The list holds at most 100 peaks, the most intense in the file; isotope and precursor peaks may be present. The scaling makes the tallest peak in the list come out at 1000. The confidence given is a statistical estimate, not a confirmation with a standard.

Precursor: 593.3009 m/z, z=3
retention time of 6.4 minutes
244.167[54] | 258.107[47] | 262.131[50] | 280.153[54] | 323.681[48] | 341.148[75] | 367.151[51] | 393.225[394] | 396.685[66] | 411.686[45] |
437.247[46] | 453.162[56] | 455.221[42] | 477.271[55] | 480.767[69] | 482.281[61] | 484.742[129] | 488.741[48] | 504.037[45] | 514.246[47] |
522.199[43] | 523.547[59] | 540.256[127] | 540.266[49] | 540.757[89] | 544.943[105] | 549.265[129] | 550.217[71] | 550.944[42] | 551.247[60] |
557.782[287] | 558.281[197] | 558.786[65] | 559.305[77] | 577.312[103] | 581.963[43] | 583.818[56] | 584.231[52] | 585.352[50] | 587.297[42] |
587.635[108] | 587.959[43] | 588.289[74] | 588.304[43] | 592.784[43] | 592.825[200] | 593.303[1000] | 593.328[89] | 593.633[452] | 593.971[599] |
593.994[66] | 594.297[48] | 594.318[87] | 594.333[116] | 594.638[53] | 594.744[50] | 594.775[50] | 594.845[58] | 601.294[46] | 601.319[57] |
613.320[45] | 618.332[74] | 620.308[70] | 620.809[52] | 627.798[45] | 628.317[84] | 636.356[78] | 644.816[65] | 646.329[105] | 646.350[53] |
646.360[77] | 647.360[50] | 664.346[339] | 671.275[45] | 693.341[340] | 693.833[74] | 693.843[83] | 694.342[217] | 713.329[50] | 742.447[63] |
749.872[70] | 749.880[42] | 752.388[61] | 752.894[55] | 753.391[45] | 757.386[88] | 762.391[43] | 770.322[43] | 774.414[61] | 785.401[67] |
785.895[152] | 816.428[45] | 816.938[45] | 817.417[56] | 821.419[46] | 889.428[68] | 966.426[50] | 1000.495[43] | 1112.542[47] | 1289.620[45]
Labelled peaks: y5 (646.35), y5++ (323.68), y6 (774.41), y7 (889.43), y9++ (557.78), y10++ (601.29), y11++ (644.82), y12++ (693.34), y13++ (749.88), y14++ (785.40), b4 (393.23), b6 (577.31), b7 (664.35), b14++ (752.39), b15++ (816.43), y2-NH3 (258.11), y6-NH3 (757.39), y9-NH3++ (549.27), b3-H2O (262.13), b6-H2O (559.31), b6-H2O++ (280.15), b7-H2O (646.33), precursor-H2O+++ (587.30), precursor-NH3+++ (587.64), precursor+++ (593.30), internal-PQD (341.15), internal-PQDQD (584.23), y9++ iso1 (558.28), y9++ iso2 (558.79), precursor+++ iso1 (593.63), precursor+++ iso2 (593.97), y12++ iso1 (693.84), b14++ iso1 (752.89), b14++ iso2 (753.39)
Peptide call: HAALPSSPQDQDKKQQ (very high, 99%)
Modifications: none
Matched intensity: 55%
Bond coverage: 11 of 15
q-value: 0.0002
Protein's organism: Mus musculus
Measured neutral mass: 1776.881 Da
Order taken from the database: H1-A2, P8-Q9, D12-K14

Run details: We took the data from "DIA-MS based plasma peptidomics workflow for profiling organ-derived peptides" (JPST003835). Sample source (organism): Mus musculus. Sample conditions: material: liver; extract: endogenous peptide extract. Digestion protocol: none (no protease). Data acquired on timsTOF HT.